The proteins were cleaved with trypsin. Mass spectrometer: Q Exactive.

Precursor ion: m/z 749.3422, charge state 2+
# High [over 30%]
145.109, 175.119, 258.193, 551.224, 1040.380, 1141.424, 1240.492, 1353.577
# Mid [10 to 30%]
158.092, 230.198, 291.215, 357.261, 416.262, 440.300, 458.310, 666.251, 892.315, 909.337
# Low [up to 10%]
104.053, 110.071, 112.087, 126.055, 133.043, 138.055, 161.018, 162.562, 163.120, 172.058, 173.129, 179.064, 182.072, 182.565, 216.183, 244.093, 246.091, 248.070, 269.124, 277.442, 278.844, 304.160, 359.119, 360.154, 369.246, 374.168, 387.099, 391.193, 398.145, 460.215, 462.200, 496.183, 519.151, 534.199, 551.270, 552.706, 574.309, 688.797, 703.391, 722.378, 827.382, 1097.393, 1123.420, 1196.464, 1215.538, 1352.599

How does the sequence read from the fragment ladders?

Precursor: m/z 749.3422; charge: 2+; neutral mass: 1496.670 Da.

y series read C-terminus first; origin at water plus a proton (19.018):
y1 175.119: +156.101 = R
y2 304.160: +129.041 = E
y3 391.193: +87.033 = S
y4 551.224: +160.031 = C(+57.02)
y5 666.251: +115.027 = D
y7 909.337: +243.086 = maybe D + Q, or E + N, or G + W; order not shown
y8 1040.380: +131.043 = M
y9 1141.424: +101.044 = T
y10 1240.492: +99.068 = V
Remainder from the last y ion to MH+: 257.19 = L/I with the terminal +144.10

b-ion series, N-terminus onward, starting at 1.007 (a proton):
b1 258.193: +257.186 = L/I with the terminal +144.10
b2 357.261: +99.068 = V
b3 458.310: +101.049 = T
b5 703.391: +245.081 = maybe M + N; order not shown

Across the two ladders, b 703.391 to the complement of y 909.337: 114.04 = N
Across the two ladders, b 703.391 to the complement of y 666.251: 129.04 = E

Matched peptide: (itraq4)-IVTMNEDC(cam)SER. Calculated mass: 1496.672 Da. The ladders do not distinguish L from I.

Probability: 99%
Peaks accounted for: {"Imm-M": 104.053, "Imm-R-NH3": 112.087, "Imm-C(cam)": 133.043, "cleaved tag": 145.109, "y1-NH3": 158.092, "y1": 175.119, "a1": 230.198, "int(NE)": 244.093, "int(MN)": 246.091, "int(C(cam)S)": 248.070, "b1": 258.193, "y2": 304.160, "b2": 357.261, "int(NED)": 359.119, "y3-NH3": 374.168, "y3": 391.193, "b3-H2O": 440.300, "b3": 458.310, "int(NEDC(cam))": 519.151, "y4-NH3": 534.199, "y4": 551.224, "y5": 666.251, "b5": 703.391, "y7-NH3": 892.315, "y7": 909.337, "y8": 1040.380, "y9-H2O": 1123.420, "y9": 1141.424, "y10": 1240.492}